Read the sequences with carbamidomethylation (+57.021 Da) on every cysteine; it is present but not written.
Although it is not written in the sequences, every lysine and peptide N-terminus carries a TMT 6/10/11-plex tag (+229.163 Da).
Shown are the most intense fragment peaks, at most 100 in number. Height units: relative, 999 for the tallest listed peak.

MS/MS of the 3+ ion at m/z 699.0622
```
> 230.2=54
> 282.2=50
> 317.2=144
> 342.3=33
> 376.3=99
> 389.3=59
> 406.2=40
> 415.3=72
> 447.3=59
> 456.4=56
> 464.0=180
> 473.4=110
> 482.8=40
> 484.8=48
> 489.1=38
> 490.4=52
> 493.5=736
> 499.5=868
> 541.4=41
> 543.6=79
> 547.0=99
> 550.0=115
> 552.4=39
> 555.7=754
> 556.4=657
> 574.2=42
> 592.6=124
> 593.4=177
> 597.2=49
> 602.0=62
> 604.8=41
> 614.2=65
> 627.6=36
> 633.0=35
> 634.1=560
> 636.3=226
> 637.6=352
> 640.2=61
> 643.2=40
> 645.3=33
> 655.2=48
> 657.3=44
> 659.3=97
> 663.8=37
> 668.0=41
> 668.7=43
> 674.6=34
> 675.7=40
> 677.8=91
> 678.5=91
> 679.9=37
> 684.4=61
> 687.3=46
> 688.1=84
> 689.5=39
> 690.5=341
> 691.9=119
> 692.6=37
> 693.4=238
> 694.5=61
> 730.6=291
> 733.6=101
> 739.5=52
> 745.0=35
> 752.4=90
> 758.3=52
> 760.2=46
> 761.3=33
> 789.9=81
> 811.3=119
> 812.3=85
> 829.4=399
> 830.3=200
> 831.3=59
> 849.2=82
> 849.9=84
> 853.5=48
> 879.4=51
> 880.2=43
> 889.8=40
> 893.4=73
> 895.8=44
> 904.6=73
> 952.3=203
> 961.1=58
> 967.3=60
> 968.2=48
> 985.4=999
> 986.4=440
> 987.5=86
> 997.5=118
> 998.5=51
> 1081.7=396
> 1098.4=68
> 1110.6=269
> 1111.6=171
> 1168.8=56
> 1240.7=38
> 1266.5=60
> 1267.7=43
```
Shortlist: {"LISASQPALPQDGAQTLR": "firm"}
Mods: only the fixed ones; Elemental formula: C88[13C]4H156N25[15N]O29; Precursor mass error: +0.6 ppm; Matched intensity: 51%; Bond coverage: 10 of 17; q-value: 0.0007; Protein match: Potassium/sodium hyperpolarization-activated cyclic nucleotide-gated channel 4 (Hcn4, O70507); Taxon: Mus musculus; Precursor neutral mass: 2094.165 Da
What each peak is: 389.3 [y3+], 645.3 [y6+], 760.2 [y7+], 985.4 [y9+], 493.5 [y9++], 1098.4 [y10+], 550.0 [y10++], 1266.5 [y12+], 634.1 [y12++], 456.4 [b2+], 614.2 [b4+], 829.4 [b6+], 464.0 [b7++], 997.5 [b8+], 499.5 [b8++], 1110.6 [b9+], 555.7 [b9++], 789.9 [b14++], 547.0 [b9-H2O++], 659.3 [b11-H2O++], 811.3 [y16-H2O++ or b6-H2O+], 693.4 [prec-H2O+++], 830.3 [b6+ 13C], 986.4 [y9+ 13C], 998.5 [b8+ 13C], 1111.6 [b9+ 13C]

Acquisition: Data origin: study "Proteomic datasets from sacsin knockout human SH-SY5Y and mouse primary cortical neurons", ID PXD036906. Sample organism: Mus musculus. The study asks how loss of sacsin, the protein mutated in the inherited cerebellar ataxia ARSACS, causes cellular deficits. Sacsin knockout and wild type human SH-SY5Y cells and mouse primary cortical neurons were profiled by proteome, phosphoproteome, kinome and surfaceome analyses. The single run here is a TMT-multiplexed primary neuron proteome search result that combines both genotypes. Proteolysis was carried out with trypsin. Fragmentation method: CID. Fragment m/z values are accurate only to about 0.5.